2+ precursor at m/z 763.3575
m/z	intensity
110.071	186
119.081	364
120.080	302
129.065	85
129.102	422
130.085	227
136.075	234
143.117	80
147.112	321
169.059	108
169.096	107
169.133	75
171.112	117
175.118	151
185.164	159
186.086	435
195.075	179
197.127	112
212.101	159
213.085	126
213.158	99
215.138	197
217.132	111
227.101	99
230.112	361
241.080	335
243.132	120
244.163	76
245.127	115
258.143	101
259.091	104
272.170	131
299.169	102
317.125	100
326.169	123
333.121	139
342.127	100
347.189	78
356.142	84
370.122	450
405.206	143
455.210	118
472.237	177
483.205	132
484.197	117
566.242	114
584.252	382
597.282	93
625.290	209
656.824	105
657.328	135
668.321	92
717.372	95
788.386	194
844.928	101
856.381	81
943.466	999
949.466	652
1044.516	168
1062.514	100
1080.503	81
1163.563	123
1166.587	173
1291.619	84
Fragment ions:
  147.112 y1 +K
  405.206 y4 +GSN
  625.290 y6 +GY
  949.466 y9 +PNI
  1080.503 y10 +M
  186.086 b2 +GQ
  333.121 b3 +M[Oxidation]
  129.102 y1-H2O
  130.085 y1-NH3
  169.059 b2-NH3
  136.075 immonium Y
Sequences that fit:
#1 GQM[Oxidation]LMPNIGYGSNK (0.85)
#2 GQMLM[Oxidation]PNIGYGSNK (0.15)
Mods: oxidation on M3
Precursor mass error: -4.0 ppm
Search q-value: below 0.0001
From protein: 60S ribosomal protein L32 (rpl32, A0A671Y5Y9)
Residues: 51-64
Protein's organism: Sparus aurata
Residues whose order the peaks leave open: G1-Q2, P6-I8, G9-Y10, G11-N13

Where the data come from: The sample was prepared from Sparus aurata. Enzyme used for proteolysis: trypsin. MS instrument: Q Exactive.